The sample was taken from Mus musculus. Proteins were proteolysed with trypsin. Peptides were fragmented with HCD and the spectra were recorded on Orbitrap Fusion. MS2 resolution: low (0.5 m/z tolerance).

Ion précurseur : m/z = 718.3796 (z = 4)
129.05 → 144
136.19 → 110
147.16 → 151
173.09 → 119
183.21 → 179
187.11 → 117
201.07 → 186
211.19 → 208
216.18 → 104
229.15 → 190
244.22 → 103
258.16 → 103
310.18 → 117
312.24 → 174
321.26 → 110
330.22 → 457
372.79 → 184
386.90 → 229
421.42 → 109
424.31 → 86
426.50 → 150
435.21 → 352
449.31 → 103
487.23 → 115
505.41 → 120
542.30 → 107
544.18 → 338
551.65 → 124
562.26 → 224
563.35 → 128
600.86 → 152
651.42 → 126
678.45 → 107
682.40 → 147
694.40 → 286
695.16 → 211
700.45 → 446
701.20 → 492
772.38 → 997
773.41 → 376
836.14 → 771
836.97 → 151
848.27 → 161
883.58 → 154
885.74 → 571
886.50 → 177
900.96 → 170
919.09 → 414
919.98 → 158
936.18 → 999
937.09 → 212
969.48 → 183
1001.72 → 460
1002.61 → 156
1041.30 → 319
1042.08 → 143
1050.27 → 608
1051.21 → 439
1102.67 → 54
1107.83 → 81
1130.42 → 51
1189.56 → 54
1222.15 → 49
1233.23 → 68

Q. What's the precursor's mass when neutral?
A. The value is 2869.489 Da, the product of (m/z − 1.00728) and 4.

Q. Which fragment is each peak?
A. 136.19 = Y immonium, 147.16 = y1, 258.16 = y2-NH3, 330.22 = b5^2+, 386.90 = b6^2+, 435.21 = b7^2+, 449.31 = b3, 562.26 = b4, 600.86 = b10^2+, 682.40 = y5, 700.45 = y17^3+, 772.38 = b6, 773.41 = b6 M+1, 836.14 = y13^2+, 885.74 = y14^2+, 936.18 = y15^2+, 1001.72 = y16^2+, 1050.27 = y17^2+, 1107.83 = y9, 1233.23 = b20-H2O^2+

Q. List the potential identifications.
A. EYRIPLPMTVDEYRIAQLYMIQK (99%)